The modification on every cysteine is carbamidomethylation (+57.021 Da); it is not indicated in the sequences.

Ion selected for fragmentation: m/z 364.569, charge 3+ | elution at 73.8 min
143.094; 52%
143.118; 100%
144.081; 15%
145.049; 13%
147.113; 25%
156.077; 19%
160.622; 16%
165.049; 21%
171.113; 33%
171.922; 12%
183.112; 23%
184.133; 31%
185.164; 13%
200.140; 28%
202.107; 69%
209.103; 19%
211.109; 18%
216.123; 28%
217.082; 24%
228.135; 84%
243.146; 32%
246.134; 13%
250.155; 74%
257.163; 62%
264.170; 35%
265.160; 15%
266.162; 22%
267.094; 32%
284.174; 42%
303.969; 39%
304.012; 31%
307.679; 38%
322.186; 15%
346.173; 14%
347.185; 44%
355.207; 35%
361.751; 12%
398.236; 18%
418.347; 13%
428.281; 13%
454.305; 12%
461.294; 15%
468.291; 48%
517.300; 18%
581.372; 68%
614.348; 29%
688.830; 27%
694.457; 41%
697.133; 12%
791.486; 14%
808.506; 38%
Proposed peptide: AVLNILLAHK (confidence 99%)
Theoretical neutral mass: 1090.6863 Da | Bond coverage: 8 of 9 | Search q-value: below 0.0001 | Protein: Zinc finger C3HC-type containing 1 (ZC3HC1, Q3SZH2) | Residues: 460-469 | Protein's organism: Bos taurus | Measured neutral mass: 1090.685 Da | Stretches of unproven order: A1-V2
Identified fragments:
143.094; 52% [unknown]
143.118; 100% [a_2]
144.081; 15% [unknown]
145.049; 13% [unknown]
147.113; 25% [y_1]
156.077; 19% [unknown]
160.622; 16% [unknown]
165.049; 21% [unknown]
171.113; 33% [b_2]
171.922; 12% [unknown]
183.112; 23% [unknown]
184.133; 31% [unknown]
185.164; 13% [unknown]
200.140; 28% [unknown]
202.107; 69% [unknown]
209.103; 19% [unknown]
211.109; 18% [unknown]
216.123; 28% [unknown]
217.082; 24% [unknown]
228.135; 84% [unknown]
243.146; 32% [unknown]
246.134; 13% [unknown]
250.155; 74% [unknown]
257.163; 62% [unknown]
264.170; 35% [unknown]
265.160; 15% [unknown]
266.162; 22% [y_2-18]
267.094; 32% [unknown]
284.174; 42% [y_2]
303.969; 39% [unknown]
304.012; 31% [unknown]
307.679; 38% [unknown]
322.186; 15% [internal-LAH]
346.173; 14% [unknown]
347.185; 44% [unknown]
355.207; 35% [y_3]
361.751; 12% [unknown]
398.236; 18% [b_4]
418.347; 13% [unknown]
428.281; 13% [unknown]
454.305; 12% [unknown]
461.294; 15% [y_8^2]
468.291; 48% [y_4]
517.300; 18% [unknown]
581.372; 68% [y_5]
614.348; 29% [unknown]
688.830; 27% [unknown]
694.457; 41% [y_6]
697.133; 12% [unknown]
791.486; 14% [y_7-17]
808.506; 38% [y_7]

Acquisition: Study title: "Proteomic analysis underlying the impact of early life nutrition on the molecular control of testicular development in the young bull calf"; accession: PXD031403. Source species: Bos taurus. Sample details: material: testes parenchyma. The protein sample was treated with trypsin for digestion. Instrument = Q Exactive; fragmentation = HCD.